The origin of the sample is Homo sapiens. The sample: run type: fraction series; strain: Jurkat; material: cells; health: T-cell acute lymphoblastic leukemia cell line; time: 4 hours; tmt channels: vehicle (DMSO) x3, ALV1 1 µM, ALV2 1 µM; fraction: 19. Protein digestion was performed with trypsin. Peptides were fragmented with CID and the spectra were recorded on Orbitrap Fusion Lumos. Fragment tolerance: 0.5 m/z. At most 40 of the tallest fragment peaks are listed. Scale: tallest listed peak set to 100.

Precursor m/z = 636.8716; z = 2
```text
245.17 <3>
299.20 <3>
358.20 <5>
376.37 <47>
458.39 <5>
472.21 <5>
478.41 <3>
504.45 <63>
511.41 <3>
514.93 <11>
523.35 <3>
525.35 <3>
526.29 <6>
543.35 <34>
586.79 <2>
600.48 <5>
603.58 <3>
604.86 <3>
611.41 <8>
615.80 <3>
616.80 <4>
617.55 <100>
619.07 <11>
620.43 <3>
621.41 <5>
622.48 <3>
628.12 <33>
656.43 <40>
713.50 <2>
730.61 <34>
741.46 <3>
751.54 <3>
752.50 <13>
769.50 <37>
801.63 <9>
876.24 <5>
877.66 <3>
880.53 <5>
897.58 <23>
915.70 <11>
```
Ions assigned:
- y1 +K(tmt), 376.37
- y2 +Q, 504.45
- y3 +L, 617.55
- y4 +I, 730.61
- y5 +A, 801.63
- y6 +N, 915.70
- y6^2, 458.39
- y7^2 +I, 514.93
- b2 +DE, 245.17
- b3 +I, 358.20
- b4 +N, 472.21
- b5 +A, 543.35
- b6 +I, 656.43
- b7 +L, 769.50
- b8 +Q, 897.58
- y3-NH3, 600.48
- y4-NH3, 713.50
- b5-H2O, 525.35
- b5-NH3, 526.29
- b7-H2O, 751.54
- b7-NH3, 752.50
- b8-NH3, 880.53
- p-H2O^2, 628.12
Best match: DEINAILQK(tmt), 99%
Modified residues: a TMT 6/10/11-plex tag on K9
Chemical formula: C53[13C]4H98N13[15N]O18
Calculated mass: 1271.7288 Da
Mass error: -0.1 ppm
Intensity explained: 88%
Cleavages seen: 7 of 8
Species: Homo sapiens
Residues the ladder does not order: D1-E2